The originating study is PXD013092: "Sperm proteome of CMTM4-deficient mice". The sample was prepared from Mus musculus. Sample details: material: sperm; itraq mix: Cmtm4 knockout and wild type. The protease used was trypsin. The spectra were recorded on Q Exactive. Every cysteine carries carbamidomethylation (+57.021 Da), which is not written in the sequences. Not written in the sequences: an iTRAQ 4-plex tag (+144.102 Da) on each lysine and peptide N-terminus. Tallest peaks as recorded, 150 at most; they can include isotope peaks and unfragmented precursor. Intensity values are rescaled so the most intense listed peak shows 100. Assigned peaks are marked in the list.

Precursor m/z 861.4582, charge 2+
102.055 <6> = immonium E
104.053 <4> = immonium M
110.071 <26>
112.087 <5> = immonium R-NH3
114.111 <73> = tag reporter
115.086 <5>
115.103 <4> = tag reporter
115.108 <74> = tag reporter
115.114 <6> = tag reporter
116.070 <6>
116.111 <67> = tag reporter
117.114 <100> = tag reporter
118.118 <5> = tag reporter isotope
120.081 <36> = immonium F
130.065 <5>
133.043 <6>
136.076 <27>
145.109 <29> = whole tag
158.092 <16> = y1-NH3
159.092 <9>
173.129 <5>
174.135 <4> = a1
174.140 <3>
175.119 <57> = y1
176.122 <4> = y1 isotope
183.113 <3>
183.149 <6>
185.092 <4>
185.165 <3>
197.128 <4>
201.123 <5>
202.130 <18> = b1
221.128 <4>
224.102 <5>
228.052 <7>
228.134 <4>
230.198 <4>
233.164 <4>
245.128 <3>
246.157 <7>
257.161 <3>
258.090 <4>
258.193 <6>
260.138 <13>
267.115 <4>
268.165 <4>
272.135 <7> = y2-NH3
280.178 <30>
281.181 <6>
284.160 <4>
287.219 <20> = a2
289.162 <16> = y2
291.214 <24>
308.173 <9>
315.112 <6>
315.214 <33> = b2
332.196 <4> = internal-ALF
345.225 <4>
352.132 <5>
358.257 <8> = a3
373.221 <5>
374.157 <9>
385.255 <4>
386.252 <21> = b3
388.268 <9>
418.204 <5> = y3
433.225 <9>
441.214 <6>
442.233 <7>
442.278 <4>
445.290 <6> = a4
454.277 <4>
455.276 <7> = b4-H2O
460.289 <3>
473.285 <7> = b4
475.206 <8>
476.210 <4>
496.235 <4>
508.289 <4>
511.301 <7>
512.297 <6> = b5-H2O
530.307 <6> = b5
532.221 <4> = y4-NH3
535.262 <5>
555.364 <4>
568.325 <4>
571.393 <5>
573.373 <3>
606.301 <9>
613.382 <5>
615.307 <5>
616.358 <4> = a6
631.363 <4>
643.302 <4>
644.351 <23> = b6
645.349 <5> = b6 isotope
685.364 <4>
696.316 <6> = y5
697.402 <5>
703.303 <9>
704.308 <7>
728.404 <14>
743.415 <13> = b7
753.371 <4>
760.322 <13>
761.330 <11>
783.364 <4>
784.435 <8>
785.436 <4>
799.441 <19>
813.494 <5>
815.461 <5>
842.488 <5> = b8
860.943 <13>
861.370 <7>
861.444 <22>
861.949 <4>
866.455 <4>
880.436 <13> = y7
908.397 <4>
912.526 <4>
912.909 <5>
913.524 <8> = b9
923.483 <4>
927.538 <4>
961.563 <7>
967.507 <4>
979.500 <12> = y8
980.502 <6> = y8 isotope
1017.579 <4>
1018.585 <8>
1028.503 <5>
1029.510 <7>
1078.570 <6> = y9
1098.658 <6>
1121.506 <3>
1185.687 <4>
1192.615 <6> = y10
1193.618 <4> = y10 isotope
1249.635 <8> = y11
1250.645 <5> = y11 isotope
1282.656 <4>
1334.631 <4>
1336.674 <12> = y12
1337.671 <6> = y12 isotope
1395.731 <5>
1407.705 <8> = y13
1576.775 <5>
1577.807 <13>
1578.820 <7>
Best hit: GLASGNVVALFMENR
Reliability: 99%
Calculated monoisotopic mass: 1720.9052 Da
Share of listed intensity explained: 54%
Bonds covered: 13 of 14
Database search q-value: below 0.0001
Source protein: Long-chain fatty acid transport protein 4 (Slc27a4, Q91VE0)
Precursor neutral mass: 1720.902 Da